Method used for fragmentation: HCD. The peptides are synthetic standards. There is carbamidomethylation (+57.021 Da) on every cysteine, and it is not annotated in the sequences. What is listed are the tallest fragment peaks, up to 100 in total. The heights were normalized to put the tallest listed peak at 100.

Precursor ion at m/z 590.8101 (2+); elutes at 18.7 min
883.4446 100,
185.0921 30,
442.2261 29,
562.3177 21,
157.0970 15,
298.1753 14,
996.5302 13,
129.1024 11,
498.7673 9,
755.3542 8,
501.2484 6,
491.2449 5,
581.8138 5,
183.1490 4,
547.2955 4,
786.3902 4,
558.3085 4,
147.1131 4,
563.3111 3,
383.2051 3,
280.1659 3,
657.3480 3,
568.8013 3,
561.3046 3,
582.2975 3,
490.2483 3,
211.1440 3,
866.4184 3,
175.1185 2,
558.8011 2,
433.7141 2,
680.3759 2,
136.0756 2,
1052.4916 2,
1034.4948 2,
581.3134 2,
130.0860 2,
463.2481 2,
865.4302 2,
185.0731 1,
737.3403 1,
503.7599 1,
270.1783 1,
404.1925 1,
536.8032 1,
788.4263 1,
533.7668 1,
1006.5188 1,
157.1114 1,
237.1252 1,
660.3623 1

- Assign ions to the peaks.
  y1+ +K = 147.1131 | y3+ +PC = 404.1925 | y4+ +P = 501.2484 | y5+ +R = 657.3480 | y6+ +E = 786.3902 | y7+ +P = 883.4446 | y7++ = 442.2261 | y8+ +L = 996.5302 | y8++ = 498.7673 | y9++ +P = 547.2955 | b2+ +SP = 185.0921 | b3+ +L = 298.1753 | b6+ +PER = 680.3759 | b9+ +PPC = 1034.4948 | y1-H2O+ = 129.1024 | y1-NH3+ = 130.0860 | y7-H2O+ = 865.4302 | y7-NH3+ = 866.4184 | y7-NH3++ = 433.7141 | y8-NH3++ = 490.2483 | b3-H2O+ = 280.1659 | a2+ = 157.0970 | a3+ = 270.1783 | a9+ = 1006.5188 | p-NH3++ = 582.2975 | internal-PL-CO = 183.1490 | internal-PL = 211.1440 | internal-PER = 383.2051 | internal-PERPPC = 737.3403

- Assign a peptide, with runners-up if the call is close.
  - SPLPERPPCK, probability 99%